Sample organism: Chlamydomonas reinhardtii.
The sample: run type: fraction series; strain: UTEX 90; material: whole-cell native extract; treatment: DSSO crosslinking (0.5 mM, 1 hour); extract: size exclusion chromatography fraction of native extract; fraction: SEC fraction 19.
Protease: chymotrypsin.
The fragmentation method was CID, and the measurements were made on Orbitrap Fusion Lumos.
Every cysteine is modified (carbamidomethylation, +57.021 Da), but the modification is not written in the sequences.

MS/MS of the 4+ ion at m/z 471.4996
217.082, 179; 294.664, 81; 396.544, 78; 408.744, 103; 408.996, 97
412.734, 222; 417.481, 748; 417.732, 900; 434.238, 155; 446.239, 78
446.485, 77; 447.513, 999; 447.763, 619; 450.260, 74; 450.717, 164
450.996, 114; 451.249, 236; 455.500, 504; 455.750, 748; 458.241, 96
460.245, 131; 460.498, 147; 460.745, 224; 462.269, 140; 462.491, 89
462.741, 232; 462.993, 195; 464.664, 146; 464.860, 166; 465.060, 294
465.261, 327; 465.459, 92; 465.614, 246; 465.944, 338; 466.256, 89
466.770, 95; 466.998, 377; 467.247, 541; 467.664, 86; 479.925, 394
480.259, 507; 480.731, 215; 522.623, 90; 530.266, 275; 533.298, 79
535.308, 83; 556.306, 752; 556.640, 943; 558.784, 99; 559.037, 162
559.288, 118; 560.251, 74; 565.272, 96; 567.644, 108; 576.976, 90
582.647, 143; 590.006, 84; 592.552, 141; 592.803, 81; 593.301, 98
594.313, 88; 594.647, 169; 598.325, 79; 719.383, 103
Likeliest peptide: TDTKHLKVNGTKSM(+15.99)IGH [confident]
Chemical formula: C79H135N25O26S
Calculated mass: 1881.9731 Da
Precursor mass error: -2.0 ppm
Share of listed intensity explained: 55%
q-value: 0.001
Protein: 3-oxoacyl-[acyl-carrier-protein] synthase (CHLRE_11g467723v5, A0A2K3D7U3)
Residues: 364-380
Species: Chlamydomonas reinhardtii
Precursor neutral mass: 1881.969 Da
Residues whose order the peaks leave open: N9-T11, S13-H17
Annotated peaks:
217.082, 179 [b2]; 294.664, 81 [?]; 396.544, 78 [y11+++]; 408.744, 103 [?]; 408.996, 97 [?]
412.734, 222 [b7++]; 417.481, 748 [y15++++]; 417.732, 900 [y15++++ isotope]; 434.238, 155 [y12+++]; 446.239, 78 [y16++++]
446.485, 77 [?]; 447.513, 999 [?]; 447.763, 619 [?]; 450.260, 74 [?]; 450.717, 164 [?]
450.996, 114 [?]; 451.249, 236 [?]; 455.500, 504 [p-CH4SO++++]; 455.750, 748 [p-CH4SO++++ isotope]; 458.241, 96 [?]
460.245, 131 [?]; 460.498, 147 [?]; 460.745, 224 [?]; 462.269, 140 [b8++]; 462.491, 89 [?]
462.741, 232 [?]; 462.993, 195 [?]; 464.664, 146 [?]; 464.860, 166 [?]; 465.060, 294 [?]
465.261, 327 [?]; 465.459, 92 [?]; 465.614, 246 [?]; 465.944, 338 [?]; 466.256, 89 [?]
466.770, 95 [?]; 466.998, 377 [p-H2O++++]; 467.247, 541 [p-NH3++++]; 467.664, 86 [?]; 479.925, 394 [y13+++]
480.259, 507 [y13+++ isotope]; 480.731, 215 [y9++]; 522.623, 90 [y14+++]; 530.266, 275 [y10++]; 533.298, 79 [?]
535.308, 83 [?]; 556.306, 752 [y15+++]; 556.640, 943 [y15+++ isotope]; 558.784, 99 [?]; 559.037, 162 [?]
559.288, 118 [?]; 560.251, 74 [y5]; 565.272, 96 [b5-H2O]; 567.644, 108 [?]; 576.976, 90 [?]
582.647, 143 [?]; 590.006, 84 [?]; 592.552, 141 [?]; 592.803, 81 [?]; 593.301, 98 [?]
594.313, 88 [y11++]; 594.647, 169 [y16+++]; 598.325, 79 [b11++]; 719.383, 103 [y13++]